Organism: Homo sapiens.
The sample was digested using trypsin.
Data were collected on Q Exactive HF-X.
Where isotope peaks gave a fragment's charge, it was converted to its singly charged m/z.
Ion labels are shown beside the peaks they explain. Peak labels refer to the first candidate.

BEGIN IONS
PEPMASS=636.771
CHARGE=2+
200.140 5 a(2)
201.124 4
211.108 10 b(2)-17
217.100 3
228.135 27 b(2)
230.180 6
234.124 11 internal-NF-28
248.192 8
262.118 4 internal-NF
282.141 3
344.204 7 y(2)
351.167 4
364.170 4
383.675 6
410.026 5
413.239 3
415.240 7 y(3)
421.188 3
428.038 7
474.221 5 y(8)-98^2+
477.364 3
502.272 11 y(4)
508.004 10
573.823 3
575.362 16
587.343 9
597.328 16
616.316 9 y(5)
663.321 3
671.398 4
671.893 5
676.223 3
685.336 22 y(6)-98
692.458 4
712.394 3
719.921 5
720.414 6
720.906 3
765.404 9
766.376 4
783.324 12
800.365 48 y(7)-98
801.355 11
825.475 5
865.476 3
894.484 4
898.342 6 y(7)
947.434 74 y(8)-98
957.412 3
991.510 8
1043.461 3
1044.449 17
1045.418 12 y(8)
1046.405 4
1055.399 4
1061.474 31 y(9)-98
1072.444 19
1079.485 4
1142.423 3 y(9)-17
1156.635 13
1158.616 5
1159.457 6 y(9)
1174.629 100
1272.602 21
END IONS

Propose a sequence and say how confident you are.
INFDS[Phospho]NSAYR[Label:13C(6)]
Confidence: 0.99
Other candidates: none found

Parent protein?
Succinate--CoA ligase [ADP-forming] subunit beta, mitochondrial (SUCLA2, Q9P2R7), residues 275 to 284.

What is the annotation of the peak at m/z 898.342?
m/z 898.342 is identified as y(7), representing the last 7 residues (DSNSAYR), charge 1+.